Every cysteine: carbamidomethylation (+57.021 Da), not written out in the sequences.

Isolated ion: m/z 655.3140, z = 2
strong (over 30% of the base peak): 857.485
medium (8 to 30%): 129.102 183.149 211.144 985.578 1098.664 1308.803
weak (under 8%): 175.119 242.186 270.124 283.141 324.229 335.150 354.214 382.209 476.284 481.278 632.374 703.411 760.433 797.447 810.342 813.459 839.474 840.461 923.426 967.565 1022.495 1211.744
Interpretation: WTVISSSVDCR, probability 90%
Monoisotopic mass: 1308.6132 Da
Precursor error: +0.2 ppm
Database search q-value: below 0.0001
Residues whose order the peaks leave open: W1-T2, S5-D9
Annotation: {"175.119": "y1", "335.150": "y2", "810.342": "y7", "923.426": "y8", "1022.495": "y9", "270.124": "b2-18"}

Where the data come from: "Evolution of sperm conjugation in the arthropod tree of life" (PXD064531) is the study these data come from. Experimental condition: organism: Cuerna striata; material: spermatostyles (pooled from several males); extract: SDS-PAGE gel slice, in-gel tryptic digest; fraction: gel slice 2. Digestion was done with trypsin. For these measurements the instrument was Orbitrap Fusion Lumos.